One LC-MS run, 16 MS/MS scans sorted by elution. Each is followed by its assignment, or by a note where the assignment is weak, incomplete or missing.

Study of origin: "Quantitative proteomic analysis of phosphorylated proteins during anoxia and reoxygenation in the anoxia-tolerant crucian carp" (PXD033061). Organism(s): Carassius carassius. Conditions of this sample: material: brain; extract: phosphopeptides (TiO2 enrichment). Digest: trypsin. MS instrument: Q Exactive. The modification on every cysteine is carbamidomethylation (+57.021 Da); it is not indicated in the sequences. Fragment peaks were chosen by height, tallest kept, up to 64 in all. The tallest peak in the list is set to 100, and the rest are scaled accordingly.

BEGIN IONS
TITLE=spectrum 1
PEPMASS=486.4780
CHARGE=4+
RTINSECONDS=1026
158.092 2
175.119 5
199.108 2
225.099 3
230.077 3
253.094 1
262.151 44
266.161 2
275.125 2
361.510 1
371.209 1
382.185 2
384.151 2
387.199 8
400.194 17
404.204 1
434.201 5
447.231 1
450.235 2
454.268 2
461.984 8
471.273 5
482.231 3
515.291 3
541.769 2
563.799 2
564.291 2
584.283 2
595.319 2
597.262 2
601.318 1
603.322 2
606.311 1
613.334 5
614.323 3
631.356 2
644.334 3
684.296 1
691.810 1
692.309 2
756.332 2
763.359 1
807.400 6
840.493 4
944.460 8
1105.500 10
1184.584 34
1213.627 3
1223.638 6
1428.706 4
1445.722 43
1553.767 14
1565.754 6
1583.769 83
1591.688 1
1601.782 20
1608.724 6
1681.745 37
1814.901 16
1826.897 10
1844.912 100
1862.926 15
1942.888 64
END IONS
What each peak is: 158.092 y1-NH3; 175.119 y1; 262.151 y2; 400.194 b4-H3PO4; 434.201 y4; 461.984 precursor-H3PO4⁴⁺; 597.262 y5; 684.296 y6; 1428.706 y13-NH3; 1445.722 y13; 1583.769 b15-H3PO4; 1601.782 y15-H3PO4; 1681.745 b15; 1942.888 precursor
Sequence: SRSS[+79.9663]PPRRPASSYGDSR (70%); alternatively SRS[+79.9663]SPPRRPASSYGDSR (15%); alternatively S[+79.9663]RSSPPRRPASSYGDSR (10%)
The doubt is over which residue is modified.
Protein match: Nuclear receptor coactivator 5-like isoform X1 (LOC113050164, A0A6P6K9V4)

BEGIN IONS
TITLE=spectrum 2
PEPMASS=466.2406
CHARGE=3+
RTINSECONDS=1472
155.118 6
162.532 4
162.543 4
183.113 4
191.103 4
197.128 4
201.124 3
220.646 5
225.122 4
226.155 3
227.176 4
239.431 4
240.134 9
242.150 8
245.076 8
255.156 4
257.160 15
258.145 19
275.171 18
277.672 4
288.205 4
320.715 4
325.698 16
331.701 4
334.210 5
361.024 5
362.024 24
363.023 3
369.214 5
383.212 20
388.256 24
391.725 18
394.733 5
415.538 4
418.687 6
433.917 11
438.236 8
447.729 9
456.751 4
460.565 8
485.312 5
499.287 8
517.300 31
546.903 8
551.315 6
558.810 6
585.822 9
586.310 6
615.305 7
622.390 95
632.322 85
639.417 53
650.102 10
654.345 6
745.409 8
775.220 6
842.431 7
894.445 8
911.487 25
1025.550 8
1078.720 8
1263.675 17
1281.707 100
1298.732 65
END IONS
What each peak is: 257.160 y2-H2O; 258.145 y2-NH3; 275.171 y2; 277.672 b5-H3PO4²⁺; 334.210 b6-H3PO4²⁺; 369.214 b3-NH3; 388.256 y3; 391.725 b7-H3PO4²⁺; 460.565 precursor-NH3³⁺; 485.312 b4; 499.287 y4-H2O; 517.300 y4; 585.822 y10-H3PO4²⁺; 615.305 y5-NH3; 632.322 y5; 745.409 y6; 911.487 b8-H3PO4
Sequence: KKEVS[+79.9663]LDEIQK (99%)
PTMs: phosphorylation on S5
Protein match: Stathmin (LOC113059196, A0A6P6LFD2)
Residues whose order the peaks leave open: K1-V4, Q10-K11

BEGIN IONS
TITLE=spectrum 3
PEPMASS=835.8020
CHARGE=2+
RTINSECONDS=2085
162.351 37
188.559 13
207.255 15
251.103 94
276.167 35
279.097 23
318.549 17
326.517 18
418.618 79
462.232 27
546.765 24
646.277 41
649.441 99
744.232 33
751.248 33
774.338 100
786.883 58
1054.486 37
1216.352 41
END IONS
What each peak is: 251.103 a2; 276.167 y2; 279.097 b2; 462.232 y4; 646.277 y6-H3PO4; 774.338 y7-H3PO4
Sequence: DYQDNYQS[+79.9663]DGETR (75%)

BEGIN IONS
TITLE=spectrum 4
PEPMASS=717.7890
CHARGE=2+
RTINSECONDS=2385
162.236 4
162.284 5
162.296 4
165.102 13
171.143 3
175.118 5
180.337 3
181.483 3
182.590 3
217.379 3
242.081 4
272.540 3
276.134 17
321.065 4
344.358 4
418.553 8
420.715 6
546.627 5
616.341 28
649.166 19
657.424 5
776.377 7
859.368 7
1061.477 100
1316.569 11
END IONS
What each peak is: 175.118 y1; 276.134 b2; 616.341 y6; 776.377 y7; 1061.477 y10-H3PO4
Sequence: FQSES[+79.9663]CPSGLSR (55%); alternatively FQS[+79.9663]ESCPSGLSR (25%)
The doubt is over which residue is modified.

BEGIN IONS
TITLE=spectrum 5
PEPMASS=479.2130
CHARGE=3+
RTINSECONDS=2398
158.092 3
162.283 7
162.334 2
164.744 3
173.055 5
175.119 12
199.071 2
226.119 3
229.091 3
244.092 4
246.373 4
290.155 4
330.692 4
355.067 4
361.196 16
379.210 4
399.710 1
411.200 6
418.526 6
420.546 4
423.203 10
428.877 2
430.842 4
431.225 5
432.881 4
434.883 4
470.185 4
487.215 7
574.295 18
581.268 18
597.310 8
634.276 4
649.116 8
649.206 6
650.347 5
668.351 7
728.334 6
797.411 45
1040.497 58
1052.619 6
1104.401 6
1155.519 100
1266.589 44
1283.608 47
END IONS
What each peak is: no ion series assigned
Sequence: unknown

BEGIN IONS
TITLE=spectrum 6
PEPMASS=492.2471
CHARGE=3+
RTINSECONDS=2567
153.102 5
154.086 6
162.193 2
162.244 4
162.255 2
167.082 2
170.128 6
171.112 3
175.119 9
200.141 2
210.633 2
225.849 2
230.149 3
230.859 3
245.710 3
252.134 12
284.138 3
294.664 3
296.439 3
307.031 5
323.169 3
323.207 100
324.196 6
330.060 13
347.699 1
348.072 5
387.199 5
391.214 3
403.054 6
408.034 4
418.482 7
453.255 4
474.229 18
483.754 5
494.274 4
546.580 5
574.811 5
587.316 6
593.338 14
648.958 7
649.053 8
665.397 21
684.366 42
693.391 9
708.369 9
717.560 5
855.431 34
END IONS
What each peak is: 175.119 y1; 230.149 b2; 387.199 y3; 391.214 y7²⁺; 474.229 y4; 587.316 y5; 684.366 y6; 693.391 b7-H3PO4
Sequence: TKTPVS[+79.9663]PPLSPDR (75%); alternatively TKT[+79.9663]PVSPPLSPDR (15%)
The doubt is over which residue is modified.
Protein match: Uncharacterized protein KIAA0513-like isoform X1 (LOC113061490, A0A6P6LPG1)

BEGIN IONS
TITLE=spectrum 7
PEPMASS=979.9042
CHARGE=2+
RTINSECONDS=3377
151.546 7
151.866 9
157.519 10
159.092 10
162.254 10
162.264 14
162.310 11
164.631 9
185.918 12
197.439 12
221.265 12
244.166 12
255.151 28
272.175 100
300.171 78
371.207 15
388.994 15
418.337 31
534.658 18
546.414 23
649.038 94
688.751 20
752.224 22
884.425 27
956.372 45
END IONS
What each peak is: no ion series assigned
Sequence: not identified

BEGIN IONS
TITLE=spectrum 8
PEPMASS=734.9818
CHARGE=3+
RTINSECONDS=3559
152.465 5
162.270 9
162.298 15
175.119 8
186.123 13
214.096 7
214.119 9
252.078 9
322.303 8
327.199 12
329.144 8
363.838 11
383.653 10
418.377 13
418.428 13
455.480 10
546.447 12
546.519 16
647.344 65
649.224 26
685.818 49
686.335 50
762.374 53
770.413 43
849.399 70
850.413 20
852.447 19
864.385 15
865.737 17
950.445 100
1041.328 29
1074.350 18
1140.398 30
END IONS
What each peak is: 175.119 y1; 647.344 y6; 762.374 y7; 849.399 y8; 950.445 y9; 1041.328 b8; 1140.398 b9
Sequence: NS[+79.9663]SQHEDYVLTSDSTGNIR (35%); alternatively NSSQHEDY[+79.9663]VLTSDSTGNIR (30%); alternatively NSS[+79.9663]QHEDYVLTSDSTGNIR (25%)
The doubt is over which residue is modified.

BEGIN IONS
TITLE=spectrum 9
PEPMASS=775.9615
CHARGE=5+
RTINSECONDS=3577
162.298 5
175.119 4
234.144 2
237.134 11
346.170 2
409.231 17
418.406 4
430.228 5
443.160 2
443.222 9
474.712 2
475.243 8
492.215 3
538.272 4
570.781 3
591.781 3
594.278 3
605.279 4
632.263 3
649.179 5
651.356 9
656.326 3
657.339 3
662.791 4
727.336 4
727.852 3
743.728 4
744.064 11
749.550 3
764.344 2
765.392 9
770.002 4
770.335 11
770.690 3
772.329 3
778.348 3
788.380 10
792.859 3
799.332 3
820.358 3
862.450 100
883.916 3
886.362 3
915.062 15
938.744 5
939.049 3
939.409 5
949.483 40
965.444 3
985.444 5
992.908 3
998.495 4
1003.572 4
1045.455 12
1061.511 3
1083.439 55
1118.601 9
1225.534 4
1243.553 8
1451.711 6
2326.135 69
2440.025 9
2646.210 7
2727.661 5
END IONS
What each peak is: 175.119 y1; 237.134 b2; 346.170 b6-H3PO4²⁺; 409.231 y3; 443.222 b8-H3PO4²⁺; 475.243 y8²⁺; 492.215 b8²⁺; 538.272 y4; 570.781 b11-H3PO4²⁺; 594.278 b5-H3PO4; 651.356 y5; 765.392 y6; 788.380 b7-H3PO4; 862.450 y7; 886.362 b7; 915.062 b26³⁺; 938.744 b27³⁺; 949.483 y8; 992.908 b18²⁺; 2440.025 b23-H2O
Sequence: VHCKS[+79.9663]PPPPSANTGSSYHPSSTTIGDALSPNLEPHR (90%)
PTMs: phosphorylation on S5
Residues whose order the peaks leave open: V1-H2, C3-P7, P9-H18, P19-D26, P34-H35

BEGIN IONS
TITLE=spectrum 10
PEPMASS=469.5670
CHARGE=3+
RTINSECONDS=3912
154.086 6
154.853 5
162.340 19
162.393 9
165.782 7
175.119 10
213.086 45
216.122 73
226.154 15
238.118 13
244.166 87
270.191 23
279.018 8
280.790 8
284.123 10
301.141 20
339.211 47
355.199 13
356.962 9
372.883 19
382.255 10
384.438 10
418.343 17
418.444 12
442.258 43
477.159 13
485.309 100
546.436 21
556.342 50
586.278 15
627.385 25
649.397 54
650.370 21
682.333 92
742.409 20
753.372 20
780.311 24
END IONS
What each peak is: 213.086 PD internal; 226.154 y2-H2O; 244.166 y2; 270.191 b2; 284.123 PDA internal; 339.211 b3-H3PO4; 355.199 y3-NH3; 485.309 y4; 556.342 y5; 627.385 y6; 682.333 b6-H3PO4; 742.409 y7; 753.372 b7-H3PO4; 780.311 b6
Sequence: RLS[+79.9663]MPDAALQPK (99%)
PTMs: phosphorylation on S3
Protein match: Protocadherin gamma-C3 (LOC113093105, A0A6P6P1F8)
Residues whose order the peaks leave open: R1-L2, S3-P5, L9-Q10, P11-K12

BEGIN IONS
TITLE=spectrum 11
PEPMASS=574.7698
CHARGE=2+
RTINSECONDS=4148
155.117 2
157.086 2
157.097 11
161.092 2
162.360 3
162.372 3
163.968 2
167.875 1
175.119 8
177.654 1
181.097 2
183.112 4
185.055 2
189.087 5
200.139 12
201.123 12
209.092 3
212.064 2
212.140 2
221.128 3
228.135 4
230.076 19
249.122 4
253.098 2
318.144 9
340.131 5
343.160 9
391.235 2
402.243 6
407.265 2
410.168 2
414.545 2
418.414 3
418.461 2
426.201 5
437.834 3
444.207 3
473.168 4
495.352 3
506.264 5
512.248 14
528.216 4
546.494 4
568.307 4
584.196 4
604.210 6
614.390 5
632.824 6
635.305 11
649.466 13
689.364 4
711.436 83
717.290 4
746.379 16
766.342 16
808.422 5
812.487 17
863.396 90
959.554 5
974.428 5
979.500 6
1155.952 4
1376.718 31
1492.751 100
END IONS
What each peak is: 157.097 b2; 391.235 y3; 473.168 PMED internal; 506.264 y4; 604.210 PMEDM internal; 635.305 y5; 717.290 PMEDMI internal; 766.342 y6; 863.396 y7; 974.428 y8-H2O
Sequence: GVEPMEDMIK (95%)
PTMs: none
Residues whose order the peaks leave open: G1-V2, M8-K10

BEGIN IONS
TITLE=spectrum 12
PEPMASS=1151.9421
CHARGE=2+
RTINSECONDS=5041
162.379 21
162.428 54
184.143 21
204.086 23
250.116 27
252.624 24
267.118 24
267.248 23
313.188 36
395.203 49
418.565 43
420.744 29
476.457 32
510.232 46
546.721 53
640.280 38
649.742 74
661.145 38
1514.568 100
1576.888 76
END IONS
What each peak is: 313.188 b3; 395.203 y3; 510.232 y4; 1514.568 y13-H3PO4
Sequence: VVNYSQFNES[+79.9663]DDADEDYGR (60%)

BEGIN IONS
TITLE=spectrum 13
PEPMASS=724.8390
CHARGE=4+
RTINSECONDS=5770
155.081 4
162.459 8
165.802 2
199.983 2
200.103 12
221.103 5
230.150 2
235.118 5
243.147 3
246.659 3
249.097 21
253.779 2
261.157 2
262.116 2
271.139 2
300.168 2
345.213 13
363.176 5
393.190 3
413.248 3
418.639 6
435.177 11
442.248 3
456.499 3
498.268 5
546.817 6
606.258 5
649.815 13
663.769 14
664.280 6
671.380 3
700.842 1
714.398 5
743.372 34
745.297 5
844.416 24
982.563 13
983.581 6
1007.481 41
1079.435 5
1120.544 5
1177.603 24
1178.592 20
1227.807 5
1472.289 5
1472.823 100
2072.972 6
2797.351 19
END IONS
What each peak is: 221.103 a2; 230.150 KT internal; 235.118 PH internal; 249.097 b2; 271.139 y4-NH3²⁺; 363.176 PHQ internal; 435.177 b3; 546.817 y9-H2O²⁺; 606.258 b10-H3PO4²⁺; 663.769 b11-H3PO4²⁺; 671.380 y5; 743.372 y18³⁺; 982.563 y8; 1472.823 y12
Sequence: [-17.0265]-QHWFSES[+79.9663]KTDDPHQKPTIIFTYK (35%); alternatively [-17.0265]-QHWFS[+79.9663]ESKTDDPHQKPTIIFTYK (25%); alternatively [-17.0265]-QHWFSESKT[+79.9663]DDPHQKPTIIFTYK (25%)
The doubt is over which residue is modified.

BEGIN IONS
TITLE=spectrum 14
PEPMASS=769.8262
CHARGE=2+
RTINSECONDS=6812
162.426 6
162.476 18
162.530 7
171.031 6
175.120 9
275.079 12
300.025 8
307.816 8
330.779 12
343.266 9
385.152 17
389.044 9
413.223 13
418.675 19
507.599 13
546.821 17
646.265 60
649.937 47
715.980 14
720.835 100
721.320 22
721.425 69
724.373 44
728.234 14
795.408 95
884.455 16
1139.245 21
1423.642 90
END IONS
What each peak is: 175.120 y1; 275.079 CN internal; 385.152 b3; 413.223 y3; 646.265 b5; 720.835 precursor-H3PO4²⁺; 724.373 y6-H3PO4; 795.408 y7-H3PO4
Sequence: [-17.0265]-QLCNFAS[+79.9663]LEHTR (75%)

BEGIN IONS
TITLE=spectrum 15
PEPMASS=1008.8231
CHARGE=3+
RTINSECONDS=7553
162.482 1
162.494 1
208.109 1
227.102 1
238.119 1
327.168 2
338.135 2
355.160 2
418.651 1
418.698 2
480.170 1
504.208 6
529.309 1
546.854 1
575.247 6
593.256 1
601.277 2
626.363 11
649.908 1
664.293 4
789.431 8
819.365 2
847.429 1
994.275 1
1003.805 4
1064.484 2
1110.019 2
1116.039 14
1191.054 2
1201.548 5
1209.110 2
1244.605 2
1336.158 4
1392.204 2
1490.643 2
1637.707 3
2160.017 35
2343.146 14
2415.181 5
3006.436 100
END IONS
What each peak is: no ion series assigned
Sequence: no peptide assigned

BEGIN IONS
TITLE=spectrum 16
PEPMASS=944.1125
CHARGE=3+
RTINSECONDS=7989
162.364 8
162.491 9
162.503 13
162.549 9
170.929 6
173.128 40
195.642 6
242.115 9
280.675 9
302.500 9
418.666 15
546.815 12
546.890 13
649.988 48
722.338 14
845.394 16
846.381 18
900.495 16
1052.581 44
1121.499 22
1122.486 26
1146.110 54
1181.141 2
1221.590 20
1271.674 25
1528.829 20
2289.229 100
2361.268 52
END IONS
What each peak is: no ion series assigned
Sequence: none found